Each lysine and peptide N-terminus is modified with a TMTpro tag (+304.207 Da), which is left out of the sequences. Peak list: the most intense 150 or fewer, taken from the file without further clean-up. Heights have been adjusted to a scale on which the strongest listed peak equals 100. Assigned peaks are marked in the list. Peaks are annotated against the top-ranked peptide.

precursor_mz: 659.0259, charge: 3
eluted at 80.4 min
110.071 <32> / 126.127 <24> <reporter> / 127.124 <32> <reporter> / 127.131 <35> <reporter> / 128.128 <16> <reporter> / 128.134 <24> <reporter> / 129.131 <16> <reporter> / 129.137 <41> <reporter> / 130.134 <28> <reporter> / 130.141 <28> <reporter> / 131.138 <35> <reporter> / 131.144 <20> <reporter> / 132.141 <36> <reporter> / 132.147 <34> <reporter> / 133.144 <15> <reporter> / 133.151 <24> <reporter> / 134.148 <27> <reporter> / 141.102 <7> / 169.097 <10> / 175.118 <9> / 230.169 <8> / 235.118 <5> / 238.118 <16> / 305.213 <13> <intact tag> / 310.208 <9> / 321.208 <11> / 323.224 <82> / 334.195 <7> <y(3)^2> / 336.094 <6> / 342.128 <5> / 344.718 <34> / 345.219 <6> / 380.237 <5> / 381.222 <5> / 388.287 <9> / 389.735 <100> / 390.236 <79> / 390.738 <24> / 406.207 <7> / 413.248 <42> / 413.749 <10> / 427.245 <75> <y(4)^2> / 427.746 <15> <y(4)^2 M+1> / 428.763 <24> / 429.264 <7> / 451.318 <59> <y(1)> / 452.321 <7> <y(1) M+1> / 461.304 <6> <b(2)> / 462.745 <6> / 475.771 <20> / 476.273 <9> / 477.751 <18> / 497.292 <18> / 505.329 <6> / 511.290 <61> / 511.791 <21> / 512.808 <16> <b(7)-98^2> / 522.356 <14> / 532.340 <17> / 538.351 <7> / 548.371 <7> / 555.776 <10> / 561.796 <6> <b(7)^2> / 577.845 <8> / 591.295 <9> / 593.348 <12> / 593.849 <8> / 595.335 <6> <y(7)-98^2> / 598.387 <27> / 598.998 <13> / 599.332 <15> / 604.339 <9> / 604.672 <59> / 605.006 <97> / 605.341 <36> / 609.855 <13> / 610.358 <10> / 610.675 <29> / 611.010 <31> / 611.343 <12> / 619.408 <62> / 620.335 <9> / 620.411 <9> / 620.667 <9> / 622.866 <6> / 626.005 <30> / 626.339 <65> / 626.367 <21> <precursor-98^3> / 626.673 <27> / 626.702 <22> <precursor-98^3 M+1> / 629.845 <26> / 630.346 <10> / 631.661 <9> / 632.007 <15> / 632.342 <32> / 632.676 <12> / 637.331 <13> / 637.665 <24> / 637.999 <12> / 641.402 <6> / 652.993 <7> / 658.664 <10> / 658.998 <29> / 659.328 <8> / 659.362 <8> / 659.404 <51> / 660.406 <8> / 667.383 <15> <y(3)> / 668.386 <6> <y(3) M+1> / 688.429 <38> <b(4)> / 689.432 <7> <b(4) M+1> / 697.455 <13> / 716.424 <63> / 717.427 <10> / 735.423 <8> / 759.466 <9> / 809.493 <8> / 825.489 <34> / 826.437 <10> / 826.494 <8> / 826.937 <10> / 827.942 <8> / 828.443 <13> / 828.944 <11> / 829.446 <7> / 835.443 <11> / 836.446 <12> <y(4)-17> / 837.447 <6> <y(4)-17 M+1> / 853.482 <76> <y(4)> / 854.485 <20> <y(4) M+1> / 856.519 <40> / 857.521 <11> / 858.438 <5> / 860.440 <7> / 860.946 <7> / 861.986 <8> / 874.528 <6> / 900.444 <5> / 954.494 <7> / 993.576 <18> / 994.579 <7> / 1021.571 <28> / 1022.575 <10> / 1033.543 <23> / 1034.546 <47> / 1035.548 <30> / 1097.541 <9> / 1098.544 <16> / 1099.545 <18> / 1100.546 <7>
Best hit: VGQVPRT(+79.97)WSEK
Posterior probability: 0.95
Modifications: phosphorylation on T7
Precursor mass error: -1.3 ppm
Matched intensity: 28%
Bonds covered: 5 of 10
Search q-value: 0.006
Neutral mass: 1974.056 Da
Termini: one end was not made by the enzyme

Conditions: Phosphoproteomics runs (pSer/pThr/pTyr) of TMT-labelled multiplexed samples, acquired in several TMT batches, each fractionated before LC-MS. Sample conditions: fraction: 1. The digesting enzyme was trypsin. Precursors were fragmented using HCD.